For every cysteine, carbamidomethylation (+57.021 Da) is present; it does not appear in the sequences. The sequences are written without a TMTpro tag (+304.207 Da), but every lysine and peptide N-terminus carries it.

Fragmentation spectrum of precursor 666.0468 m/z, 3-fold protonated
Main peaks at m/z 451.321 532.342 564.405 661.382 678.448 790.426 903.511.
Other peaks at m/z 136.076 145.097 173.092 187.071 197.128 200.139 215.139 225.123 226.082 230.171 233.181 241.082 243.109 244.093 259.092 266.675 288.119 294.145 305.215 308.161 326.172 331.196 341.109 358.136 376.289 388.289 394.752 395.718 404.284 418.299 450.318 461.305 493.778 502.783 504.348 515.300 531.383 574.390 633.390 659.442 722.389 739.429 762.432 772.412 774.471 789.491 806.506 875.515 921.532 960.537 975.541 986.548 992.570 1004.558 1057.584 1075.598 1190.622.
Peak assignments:
y1 +K	451.321
y2 +L	564.405
y3 +N	678.448
y4 +Q	806.506
y5 +D	921.532
y6 +A	992.570
b1 +V	404.284
b2 +G	461.305
b3 +A	532.342
b4 +E	661.382
b5 +E	790.426
b6 +L	903.511
b7 +T	1004.558
b8 +A	1075.598
b9 +D	1190.622
y6-NH3	975.541
b5-H2O	772.412
b7-H2O	986.548
b8-H2O	1057.584
a1	376.289
a3	504.348
a4	633.390
a5	762.432
a6	875.515
TA-CO internal	145.097
TA internal	173.092
AD internal	187.071
LT-H2O internal	197.128
LT internal	215.139
EE-H2O internal	241.082
QN internal	243.109
DQ internal	244.093
EE internal	259.092
TAD internal	288.119
DQN internal	358.136
tag ion	305.215
Call: VGAEELTADQNLK 99%
Elemental formula: C74[13C]14H148N18[15N]4O29
Theoretical neutral mass: 1995.1134 Da
Error: +2.6 ppm
Bonds covered: 12 of 12
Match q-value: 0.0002
Protein: Ribosomal RNA processing protein 1 homolog A (RRP1, P56182)
Position in protein: 180-192
Protein's organism: Homo sapiens
Observed mass: 1995.119 Da
Order not shown by the fragments: none

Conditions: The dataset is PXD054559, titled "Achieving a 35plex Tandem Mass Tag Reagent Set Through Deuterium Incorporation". The material is from Homo sapiens. Sample details: material: cells. Digestion of the proteins employed trypsin. Tandem mass spectra were obtained by HCD.